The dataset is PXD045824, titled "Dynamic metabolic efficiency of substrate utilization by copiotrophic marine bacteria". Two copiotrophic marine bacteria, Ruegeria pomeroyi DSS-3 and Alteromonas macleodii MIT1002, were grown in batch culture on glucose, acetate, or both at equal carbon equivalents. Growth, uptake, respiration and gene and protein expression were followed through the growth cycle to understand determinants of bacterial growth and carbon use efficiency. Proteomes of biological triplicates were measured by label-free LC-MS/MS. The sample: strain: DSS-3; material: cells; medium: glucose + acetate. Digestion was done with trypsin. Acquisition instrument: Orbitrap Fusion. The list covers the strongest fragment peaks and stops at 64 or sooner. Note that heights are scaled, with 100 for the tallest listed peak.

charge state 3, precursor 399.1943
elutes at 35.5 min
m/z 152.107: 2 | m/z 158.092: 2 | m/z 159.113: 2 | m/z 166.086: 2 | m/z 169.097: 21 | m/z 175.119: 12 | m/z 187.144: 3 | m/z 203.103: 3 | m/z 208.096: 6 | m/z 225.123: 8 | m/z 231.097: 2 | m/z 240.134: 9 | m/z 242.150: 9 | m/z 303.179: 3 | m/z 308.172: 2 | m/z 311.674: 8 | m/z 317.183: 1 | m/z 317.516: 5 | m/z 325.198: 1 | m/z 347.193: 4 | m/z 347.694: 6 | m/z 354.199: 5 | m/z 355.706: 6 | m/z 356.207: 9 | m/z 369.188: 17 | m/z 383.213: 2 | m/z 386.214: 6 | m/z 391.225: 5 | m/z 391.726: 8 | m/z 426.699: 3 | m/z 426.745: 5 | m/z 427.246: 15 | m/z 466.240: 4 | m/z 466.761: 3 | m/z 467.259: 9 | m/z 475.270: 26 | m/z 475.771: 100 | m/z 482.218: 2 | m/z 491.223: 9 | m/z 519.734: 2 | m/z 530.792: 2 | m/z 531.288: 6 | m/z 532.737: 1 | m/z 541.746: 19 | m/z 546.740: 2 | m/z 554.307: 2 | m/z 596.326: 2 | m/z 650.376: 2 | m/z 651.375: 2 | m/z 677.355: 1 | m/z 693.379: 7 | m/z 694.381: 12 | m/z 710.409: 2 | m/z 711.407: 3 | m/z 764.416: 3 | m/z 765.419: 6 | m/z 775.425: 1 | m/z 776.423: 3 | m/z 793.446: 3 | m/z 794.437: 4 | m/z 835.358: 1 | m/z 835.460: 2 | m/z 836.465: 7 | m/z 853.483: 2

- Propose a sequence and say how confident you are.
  {"LTEDDRYGAR": "99%"}

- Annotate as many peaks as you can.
    175.12 y1
  303.18 y3
  466.24 y4
  311.67 y5²⁺
  369.19 y6²⁺
  426.70 y7²⁺
  491.22 y8²⁺
  541.75 y9²⁺
  158.09 y1-NH3
  482.22 y8-H2O²⁺
  532.74 y9-H2O²⁺
  187.14 a2

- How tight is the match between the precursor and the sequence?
  The theoretical value, m/z 399.1949, yields a relative error of -1.5 ppm.

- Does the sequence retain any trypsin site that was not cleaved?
  1 missed: after R6.

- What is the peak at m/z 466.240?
  Ion: y4. m/z: 466.240. Corresponds to the last 4 residues (YGAR), charge 1+.

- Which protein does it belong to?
  Oxidoreductase, aldo/keto reductase family (SPO0643, Q5LVQ7, Ruegeria pomeroyi), residues 215 to 224.